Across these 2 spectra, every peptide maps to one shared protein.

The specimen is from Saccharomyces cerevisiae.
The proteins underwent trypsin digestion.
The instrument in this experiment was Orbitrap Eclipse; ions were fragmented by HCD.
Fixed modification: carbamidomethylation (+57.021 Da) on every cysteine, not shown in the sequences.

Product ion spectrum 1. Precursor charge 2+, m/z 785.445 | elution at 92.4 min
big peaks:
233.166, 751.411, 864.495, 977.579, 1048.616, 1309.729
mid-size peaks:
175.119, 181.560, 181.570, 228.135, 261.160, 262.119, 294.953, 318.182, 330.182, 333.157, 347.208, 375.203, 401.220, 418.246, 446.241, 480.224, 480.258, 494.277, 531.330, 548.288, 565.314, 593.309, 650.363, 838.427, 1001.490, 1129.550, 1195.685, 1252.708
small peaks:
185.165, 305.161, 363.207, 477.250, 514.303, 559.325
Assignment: FLGGFAIITK[Acetyl]SFAR
Certainty: high, 99%
Labelled peaks: 175.12 y1 | 228.14 internal LGG | 233.17 a2 | 261.16 b2 | 262.12 internal GGF | 318.18 b3 | 333.16 internal GGFA | 347.21 a4 | 375.20 b4 | 480.26 y4 | 565.31 a6 | 593.31 b6 | 650.36 y5 | 751.41 y6 | 864.50 y7 | 977.58 y8 | 1048.62 y9 | 1195.69 y10 | 1252.71 y11 | 1309.73 y12

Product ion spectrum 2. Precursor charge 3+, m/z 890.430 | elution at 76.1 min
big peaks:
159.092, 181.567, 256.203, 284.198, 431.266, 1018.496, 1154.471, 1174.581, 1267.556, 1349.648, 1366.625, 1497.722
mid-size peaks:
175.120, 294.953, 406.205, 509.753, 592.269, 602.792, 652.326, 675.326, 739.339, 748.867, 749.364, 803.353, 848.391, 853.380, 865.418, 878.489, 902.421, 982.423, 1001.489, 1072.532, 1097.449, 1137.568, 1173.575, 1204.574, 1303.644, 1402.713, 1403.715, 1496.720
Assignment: DYRDQGIK[Acetyl]WVVIGDENFGEGSSR
Certainty: high, 99%
Labelled peaks: 159.09 immonium W | 175.12 y1 | 256.20 internal IK[Acetyl]-CO | 284.20 internal IK[Acetyl] | 406.21 y4 | 509.75 b8²⁺ | 592.27 y6 | 602.79 b9²⁺ | 652.33 b10²⁺ | 739.34 y7 | 848.39 b7 | 853.38 y8 | 982.42 y9 | 1018.50 b8 | 1097.45 y10 | 1154.47 y11 | 1204.57 b9 | 1267.56 y12 | 1303.64 b10 | 1366.63 y13 | 1402.71 b11 | 1403.72 b11+i

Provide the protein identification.
Aconitate hydratase, mitochondrial (ACO1, P19414).

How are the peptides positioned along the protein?
DYRDQGIKWVVIGDENFGEGSSR (646-668), FLGGFAIITKSFAR (677-690).

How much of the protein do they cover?
37 of 778 residues; coverage 5%.